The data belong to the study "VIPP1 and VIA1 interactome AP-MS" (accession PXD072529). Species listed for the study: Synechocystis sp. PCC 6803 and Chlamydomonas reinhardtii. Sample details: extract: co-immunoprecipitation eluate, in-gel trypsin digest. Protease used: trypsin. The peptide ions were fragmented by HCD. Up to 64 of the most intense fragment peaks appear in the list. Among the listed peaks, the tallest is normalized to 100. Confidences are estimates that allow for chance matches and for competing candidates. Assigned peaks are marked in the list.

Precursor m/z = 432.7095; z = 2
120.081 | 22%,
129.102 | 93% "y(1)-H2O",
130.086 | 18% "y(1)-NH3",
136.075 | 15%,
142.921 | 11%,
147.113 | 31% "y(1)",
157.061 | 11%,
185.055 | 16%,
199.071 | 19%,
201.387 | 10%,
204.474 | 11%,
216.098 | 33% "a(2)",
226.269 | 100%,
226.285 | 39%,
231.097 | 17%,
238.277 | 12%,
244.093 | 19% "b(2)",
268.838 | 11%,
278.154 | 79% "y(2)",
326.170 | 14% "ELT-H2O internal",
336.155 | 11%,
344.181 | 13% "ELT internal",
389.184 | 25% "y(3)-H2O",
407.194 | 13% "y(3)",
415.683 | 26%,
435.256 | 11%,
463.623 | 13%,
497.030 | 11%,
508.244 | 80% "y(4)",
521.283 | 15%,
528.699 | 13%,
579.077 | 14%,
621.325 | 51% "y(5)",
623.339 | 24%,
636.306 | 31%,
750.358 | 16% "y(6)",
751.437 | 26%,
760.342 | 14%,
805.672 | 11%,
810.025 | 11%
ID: NELTEMK
Chance of being right: 99%
Molecular formula: C35H61N9O14S | Precursor error: -1.6 ppm | Bond coverage: 6 of 6